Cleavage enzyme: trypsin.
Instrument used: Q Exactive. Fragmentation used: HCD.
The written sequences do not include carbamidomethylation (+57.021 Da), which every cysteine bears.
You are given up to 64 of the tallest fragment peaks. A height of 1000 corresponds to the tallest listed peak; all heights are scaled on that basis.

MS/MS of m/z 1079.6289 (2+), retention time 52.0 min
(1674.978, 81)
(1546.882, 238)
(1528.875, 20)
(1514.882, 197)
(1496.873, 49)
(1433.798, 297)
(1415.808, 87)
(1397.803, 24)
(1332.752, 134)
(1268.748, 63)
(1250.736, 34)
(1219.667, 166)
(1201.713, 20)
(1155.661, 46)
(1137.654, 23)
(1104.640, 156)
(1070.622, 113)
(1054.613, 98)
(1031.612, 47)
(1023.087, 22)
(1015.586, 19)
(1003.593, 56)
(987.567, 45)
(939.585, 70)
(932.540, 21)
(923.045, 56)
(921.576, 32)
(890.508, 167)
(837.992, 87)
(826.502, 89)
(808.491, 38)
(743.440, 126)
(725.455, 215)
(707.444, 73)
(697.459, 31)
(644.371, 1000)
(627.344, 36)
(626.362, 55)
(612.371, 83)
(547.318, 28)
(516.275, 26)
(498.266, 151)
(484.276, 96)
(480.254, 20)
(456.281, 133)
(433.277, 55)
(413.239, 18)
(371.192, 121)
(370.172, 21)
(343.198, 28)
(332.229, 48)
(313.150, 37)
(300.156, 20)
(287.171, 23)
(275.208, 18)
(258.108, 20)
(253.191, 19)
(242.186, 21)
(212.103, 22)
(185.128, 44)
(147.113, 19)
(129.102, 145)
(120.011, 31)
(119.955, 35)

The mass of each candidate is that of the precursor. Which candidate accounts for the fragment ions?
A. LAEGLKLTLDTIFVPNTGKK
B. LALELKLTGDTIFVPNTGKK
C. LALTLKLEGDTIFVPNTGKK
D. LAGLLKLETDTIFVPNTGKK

LAEGLKLTLDTIFVPNTGKK, candidate A.

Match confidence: 0.99
Fragment ions: 129.10 -> y1-H2O; 147.11 -> y1; 185.13 -> b2; 212.10 -> internal-PN; 242.19 -> internal-LK; 258.11 -> internal-AEG; 275.21 -> y2; 287.17 -> internal-TGK; 300.16 -> internal-EGL; 313.15 -> internal-PNT; 332.23 -> y3; 343.20 -> a4; 370.17 -> internal-PNTG; 371.19 -> b4; 433.28 -> y4; 456.28 -> a5; 484.28 -> b5; 498.27 -> internal-PNTGK; 547.32 -> y5; 612.37 -> b6; 626.36 -> y6-H2O; 627.34 -> y6-NH3; 644.37 -> y6; 697.46 -> a7; 707.44 -> b7-H2O; 725.46 -> b7; 743.44 -> y7; 808.49 -> b8-H2O; 826.50 -> b8; 837.99 -> y15++; 890.51 -> y8; 921.58 -> b9-H2O; 923.05 -> y17++; 939.59 -> b9; 987.57 -> y18++; 1003.59 -> y9; 1023.09 -> y19++; 1054.61 -> b10; 1070.62 -> parent-H2O++; 1104.64 -> y10; 1137.65 -> b11-H2O; 1155.66 -> b11; 1219.67 -> y11; 1250.74 -> b12-H2O; 1268.75 -> b12; 1332.75 -> y12; 1397.80 -> b13-H2O; 1415.81 -> b13; 1433.80 -> y13; 1496.87 -> b14-H2O; 1514.88 -> b14; 1528.88 -> y14-H2O; 1546.88 -> y14; 1674.98 -> y15